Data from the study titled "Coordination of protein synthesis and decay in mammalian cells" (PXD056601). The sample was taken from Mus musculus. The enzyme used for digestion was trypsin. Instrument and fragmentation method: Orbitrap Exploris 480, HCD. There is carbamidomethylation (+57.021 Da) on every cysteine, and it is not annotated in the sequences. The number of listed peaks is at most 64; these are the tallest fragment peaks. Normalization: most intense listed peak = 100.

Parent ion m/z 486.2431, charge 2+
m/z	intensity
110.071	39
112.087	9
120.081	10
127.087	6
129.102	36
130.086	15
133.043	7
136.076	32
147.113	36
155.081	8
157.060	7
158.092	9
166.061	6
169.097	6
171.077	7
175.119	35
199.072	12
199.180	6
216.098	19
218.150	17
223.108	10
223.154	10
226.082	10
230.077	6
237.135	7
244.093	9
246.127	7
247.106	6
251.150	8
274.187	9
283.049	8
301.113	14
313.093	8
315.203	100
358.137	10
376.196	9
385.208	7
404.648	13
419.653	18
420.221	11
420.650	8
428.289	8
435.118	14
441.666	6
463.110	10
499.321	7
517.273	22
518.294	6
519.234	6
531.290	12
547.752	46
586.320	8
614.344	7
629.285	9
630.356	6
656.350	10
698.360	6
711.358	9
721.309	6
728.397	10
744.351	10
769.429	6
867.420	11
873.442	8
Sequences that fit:
#1 NENDAIPAK | very strong
Modified residues: none | Molecular formula: C40H66N12O16 | Calculated mass: 970.4720 Da | Precursor mass error: -0.3 ppm | Matched intensity: 37% | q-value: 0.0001 | Protein match: Afadin (Afdn, Q9QZQ1) | Species: Mus musculus | Order taken from the database: N1-E2
Identified fragments: 129.102: y1-H2O, 130.086: y1-NH3, 147.113: y1, 216.098: a2, 218.150: y2, 226.082: b2-H2O, 244.093: b2, 301.113: internal NDA, 315.203: y3, 358.137: b3, 420.221: y8-H2O++, 428.289: y4, 499.321: y5, 614.344: y6, 711.358: y7-NH3, 728.397: y7